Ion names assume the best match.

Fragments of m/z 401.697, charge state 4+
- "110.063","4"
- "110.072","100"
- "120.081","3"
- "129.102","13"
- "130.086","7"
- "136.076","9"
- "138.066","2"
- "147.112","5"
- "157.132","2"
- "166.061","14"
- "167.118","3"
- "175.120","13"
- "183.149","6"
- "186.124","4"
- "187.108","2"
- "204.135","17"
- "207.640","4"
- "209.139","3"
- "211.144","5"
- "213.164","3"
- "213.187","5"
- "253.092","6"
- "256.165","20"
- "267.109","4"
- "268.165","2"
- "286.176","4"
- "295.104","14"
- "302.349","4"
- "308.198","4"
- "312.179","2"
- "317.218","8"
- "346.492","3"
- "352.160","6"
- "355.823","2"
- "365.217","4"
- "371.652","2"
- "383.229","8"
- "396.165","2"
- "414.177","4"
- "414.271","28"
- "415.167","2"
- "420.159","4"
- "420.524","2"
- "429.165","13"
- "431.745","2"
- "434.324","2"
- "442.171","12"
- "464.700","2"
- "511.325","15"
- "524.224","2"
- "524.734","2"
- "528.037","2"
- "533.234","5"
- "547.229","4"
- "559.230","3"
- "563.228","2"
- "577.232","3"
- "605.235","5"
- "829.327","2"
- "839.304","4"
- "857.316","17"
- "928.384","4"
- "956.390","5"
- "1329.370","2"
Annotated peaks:
147.112,y1
204.135,y2
317.218,y3
414.271,y4
207.640,y4 2+
511.325,y5
256.165,y5 2+
431.745,y8 2+
166.061,b1
295.104,b2
442.171,b3
605.235,b4
371.652,b5 2+
857.316,b6
429.165,b6 2+
956.390,b7
547.229,b8 2+
129.102,y1-H2O
130.086,y1-NH3
186.124,y2-H2O
187.108,y2-NH3
839.304,b6-H2O
420.159,b6-H2O 2+
138.066,a1
267.109,a2
414.177,a3
829.327,a6
183.149,int PL-CO
211.144,int PL
253.092,int HD
268.165,int PLG
308.198,int PPL
352.160,int HDV
365.217,int PPLG
563.228,int FYHD
110.072,H immonium
120.081,F immonium
136.076,Y immonium
Leading candidate: (fo)-HEFYHDVHPPLGK
Estimated confidence: fairly confident, 85%
Observed mass: 1602.759 Da
Residues the ladder does not order: none

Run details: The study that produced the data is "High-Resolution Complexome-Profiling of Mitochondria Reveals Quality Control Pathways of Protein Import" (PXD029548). Origin (species): Saccharomyces cerevisiae. Recorded for this sample: material: isolated mitochondria; extract: digitonin-solubilised protein complexes, blue native gel slice; fraction: gel slice 113. Digestion of the proteins employed trypsin. What were the spectra measured on? Orbitrap Exploris 480.